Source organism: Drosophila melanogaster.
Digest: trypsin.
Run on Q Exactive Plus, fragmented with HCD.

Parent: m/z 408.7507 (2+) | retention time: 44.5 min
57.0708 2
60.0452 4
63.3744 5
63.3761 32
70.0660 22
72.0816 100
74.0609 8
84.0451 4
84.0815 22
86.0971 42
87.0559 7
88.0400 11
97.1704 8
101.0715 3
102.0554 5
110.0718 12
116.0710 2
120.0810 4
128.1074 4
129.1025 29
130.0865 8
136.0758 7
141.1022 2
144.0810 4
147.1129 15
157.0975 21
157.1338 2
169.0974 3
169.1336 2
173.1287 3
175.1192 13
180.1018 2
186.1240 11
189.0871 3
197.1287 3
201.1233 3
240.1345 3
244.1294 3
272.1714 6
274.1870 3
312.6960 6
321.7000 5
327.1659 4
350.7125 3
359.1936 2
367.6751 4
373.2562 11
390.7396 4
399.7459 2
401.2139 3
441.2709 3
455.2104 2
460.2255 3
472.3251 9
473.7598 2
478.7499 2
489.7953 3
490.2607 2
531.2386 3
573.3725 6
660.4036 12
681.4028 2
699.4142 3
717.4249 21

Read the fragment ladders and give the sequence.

Precursor m/z = 408.7507, charge = 2+, neutral mass = 815.487 Da.

From the C-terminus, the y series, with water plus one proton (19.018) as its origin:
y1 175.1192: +156.1014 = R
y2 274.1870: +99.0678 = V
y3 373.2562: +99.0692 = V
y4 472.3251: +99.0689 = V
y5 573.3725: +101.0474 = T
y6 660.4036: +87.0311 = S
y7 717.4249: +57.0213 = G
Interval from the last y ion to the full peptide (MH+): 99.07 = V

Starting from a proton (1.007), the b series reads from the N-terminus:
b ion 157.0975: +156.0902 = a gap that fits R, or G + V (order open)
b ion 244.1294: +87.0319 = S

Answer: the peptide is VGSTVVVR, with calculated mass 815.487 Da.

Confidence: very high
What each peak is: 60.0452 [imm(S)], 72.0816 [imm(V)], 74.0609 [imm(T)], 129.1025 [a2], 157.0975 [b2], 173.1287 [TV-CO internal], 175.1192 [y1], 189.0871 [ST internal], 201.1233 [TV internal], 244.1294 [b3], 274.1870 [y2], 321.7000 [y6-H2O++], 327.1659 [b4-H2O], 373.2562 [y3], 399.7459 [precursor-H2O++], 472.3251 [y4], 573.3725 [y5], 660.4036 [y6], 699.4142 [y7-H2O], 717.4249 [y7]